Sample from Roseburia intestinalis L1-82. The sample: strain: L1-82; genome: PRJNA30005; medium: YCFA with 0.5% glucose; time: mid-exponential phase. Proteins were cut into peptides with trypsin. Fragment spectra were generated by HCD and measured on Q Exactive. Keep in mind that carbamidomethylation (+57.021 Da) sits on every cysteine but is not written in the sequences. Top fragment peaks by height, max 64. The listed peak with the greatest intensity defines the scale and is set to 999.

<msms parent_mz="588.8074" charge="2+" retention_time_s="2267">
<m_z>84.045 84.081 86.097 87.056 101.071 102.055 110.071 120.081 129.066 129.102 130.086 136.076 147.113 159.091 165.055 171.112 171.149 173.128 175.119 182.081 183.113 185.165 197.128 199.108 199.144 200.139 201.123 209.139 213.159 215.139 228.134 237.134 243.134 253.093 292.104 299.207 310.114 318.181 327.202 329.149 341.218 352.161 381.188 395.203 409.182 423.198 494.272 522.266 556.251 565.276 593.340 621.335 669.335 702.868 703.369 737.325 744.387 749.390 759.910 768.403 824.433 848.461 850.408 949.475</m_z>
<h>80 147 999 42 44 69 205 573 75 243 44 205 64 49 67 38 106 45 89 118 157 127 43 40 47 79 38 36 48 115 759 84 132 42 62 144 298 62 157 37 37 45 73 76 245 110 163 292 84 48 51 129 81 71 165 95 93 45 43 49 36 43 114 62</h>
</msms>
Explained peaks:
86.10: imm. L/I
101.07: a2
110.07: imm. H
120.08: imm. F
129.07: b2
136.08: imm. Y
171.11: internal IG
171.15: internal VV-CO
182.08: y1
185.17: internal VI-CO
199.14: internal VV
200.14: a3
209.14: internal HV-CO
213.16: internal VI
228.13: b3
237.13: internal HV
253.09: internal N(deam)H
299.21: a4
310.11: internal GN(deam)H
327.20: b4
329.15: y2
352.16: internal N(deam)HV
409.18: internal GN(deam)HV
423.20: internal IGN(deam)H
565.28: y4
737.33: y6
749.39: b8
848.46: b9
850.41: y7
949.48: y8
Peptide: AGVVIGN(deam)HVFY [98%]
Molecular formula: C56H81N13O15 | Explained intensity: 62% | Bond coverage: 8 of 10 | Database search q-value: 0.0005 | Source protein: SH3 domain protein (sleB_3, C7G5R8) | Species: Roseburia intestinalis | Observed mass: 1175.600 Da | Order not fixed by the main ion series: A1-G2, G6-N7